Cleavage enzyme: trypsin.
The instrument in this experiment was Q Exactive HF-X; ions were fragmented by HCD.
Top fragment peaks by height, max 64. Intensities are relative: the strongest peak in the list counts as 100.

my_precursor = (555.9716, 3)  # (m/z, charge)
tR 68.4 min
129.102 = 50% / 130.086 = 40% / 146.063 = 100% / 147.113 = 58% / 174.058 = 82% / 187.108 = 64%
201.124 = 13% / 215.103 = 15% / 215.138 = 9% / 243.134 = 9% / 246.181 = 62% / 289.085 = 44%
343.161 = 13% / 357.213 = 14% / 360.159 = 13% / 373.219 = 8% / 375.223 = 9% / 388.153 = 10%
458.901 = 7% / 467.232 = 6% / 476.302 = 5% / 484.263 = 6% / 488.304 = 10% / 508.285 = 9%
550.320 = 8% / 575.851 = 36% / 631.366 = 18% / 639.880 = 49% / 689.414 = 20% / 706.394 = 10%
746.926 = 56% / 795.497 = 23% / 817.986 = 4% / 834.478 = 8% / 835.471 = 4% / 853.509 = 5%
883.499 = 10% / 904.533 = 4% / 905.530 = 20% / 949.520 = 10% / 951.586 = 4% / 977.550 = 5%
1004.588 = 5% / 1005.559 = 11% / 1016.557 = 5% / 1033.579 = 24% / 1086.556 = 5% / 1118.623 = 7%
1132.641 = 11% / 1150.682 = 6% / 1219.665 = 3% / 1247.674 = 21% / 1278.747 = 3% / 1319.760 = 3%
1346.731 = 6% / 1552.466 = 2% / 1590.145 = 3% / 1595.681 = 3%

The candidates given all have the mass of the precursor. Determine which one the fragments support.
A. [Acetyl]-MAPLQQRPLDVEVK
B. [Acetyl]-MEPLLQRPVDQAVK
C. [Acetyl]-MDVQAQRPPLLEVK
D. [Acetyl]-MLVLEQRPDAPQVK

C, that is, [Acetyl]-MDVQAQRPPLLEVK. Ion types: b and y; matched: 5 for A, 4 for B, 15 for C and 4 for D.

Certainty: almost certain
Annotated peaks: {"y1-H2O+": 129.102, "y1-NH3+": 130.086, "a1+": 146.063, "y1+": 147.113, "b1+": 174.058, "internal-DV-CO": 187.108, "internal-DV": 215.103, "internal-LE-CO": 215.138, "internal-LE": 243.134, "y2+": 246.181, "b2+": 289.085, "internal-DVQ": 343.161, "y3-H2O+": 357.213, "a3+": 360.159, "y3+": 375.223, "b3+": 388.153, "y8++": 476.302, "internal-QAQR": 484.263, "y4+": 488.304, "internal-PPLLE": 550.320, "y10++": 575.851, "y11-NH3++": 631.366, "y11++": 639.880, "y12++": 689.414, "y13++": 746.926, "y7+": 795.497, "y10+": 1150.682, "y11+": 1278.747}